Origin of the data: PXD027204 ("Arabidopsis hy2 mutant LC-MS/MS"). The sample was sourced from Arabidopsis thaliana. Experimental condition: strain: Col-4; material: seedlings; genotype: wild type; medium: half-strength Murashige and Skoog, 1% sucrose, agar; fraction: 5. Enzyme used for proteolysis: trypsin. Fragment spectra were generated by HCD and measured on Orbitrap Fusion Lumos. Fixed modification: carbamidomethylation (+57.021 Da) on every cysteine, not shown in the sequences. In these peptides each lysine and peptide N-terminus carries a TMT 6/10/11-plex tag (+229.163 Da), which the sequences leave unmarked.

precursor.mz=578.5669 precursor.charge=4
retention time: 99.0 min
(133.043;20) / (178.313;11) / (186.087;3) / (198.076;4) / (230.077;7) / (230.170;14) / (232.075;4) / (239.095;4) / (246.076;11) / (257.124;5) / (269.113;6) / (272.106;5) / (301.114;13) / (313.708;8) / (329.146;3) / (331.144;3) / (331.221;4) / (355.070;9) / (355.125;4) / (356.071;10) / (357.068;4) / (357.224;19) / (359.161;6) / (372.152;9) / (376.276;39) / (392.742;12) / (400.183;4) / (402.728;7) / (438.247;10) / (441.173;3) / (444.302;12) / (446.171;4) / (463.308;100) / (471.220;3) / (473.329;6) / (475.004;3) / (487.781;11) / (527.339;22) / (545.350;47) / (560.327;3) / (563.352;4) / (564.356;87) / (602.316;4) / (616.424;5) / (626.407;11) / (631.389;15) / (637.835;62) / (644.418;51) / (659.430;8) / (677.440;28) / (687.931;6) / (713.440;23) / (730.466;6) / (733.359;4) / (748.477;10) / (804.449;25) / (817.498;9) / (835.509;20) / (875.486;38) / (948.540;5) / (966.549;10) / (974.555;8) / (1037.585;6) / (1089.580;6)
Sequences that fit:
#1 TITVCAVDNAAMSALTSK (99%)
Modified residues: only the fixed ones
Elemental formula: C92[13C]8H173N23[15N]2O32S2
Error: +2.4 ppm
Explained intensity: 70%
Backbone bonds with an ion: 16 of 17
Residues the ladder does not order: N9-A10
Fragment assignments: 376.28 [y1 +K]; 463.31 [y2 +S]; 564.36 [y3 +T]; 677.44 [y4 +L]; 748.48 [y5 +A]; 835.51 [y6 +S]; 966.55 [y7 +M]; 1037.59 [y8 +A]; 331.22 [b1 +T]; 444.30 [b2 +I]; 545.35 [b3 +T]; 644.42 [b4 +V]; 804.45 [b5 +C]; 875.49 [b6 +A]; 974.56 [b7 +V]; 1089.58 [b8 +D]; 659.43 [y4-H2O]; 730.47 [y5-H2O]; 817.50 [y6-H2O]; 948.54 [y7-H2O]; 527.34 [b3-H2O]; 626.41 [b4-H2O]; 616.42 [a4]; 186.09 [internal NA]; 230.08 [internal DN]; 232.08 [internal CA]; 257.12 [internal NAA]; 301.11 [internal DNA]; 329.15 [internal VDN]; 331.14 [internal VCA]; 372.15 [internal DNAA]; 400.18 [internal AVDN]; 446.17 [internal CAVD]; 133.04 [imm. C(cam)]; 230.17 [whole tag]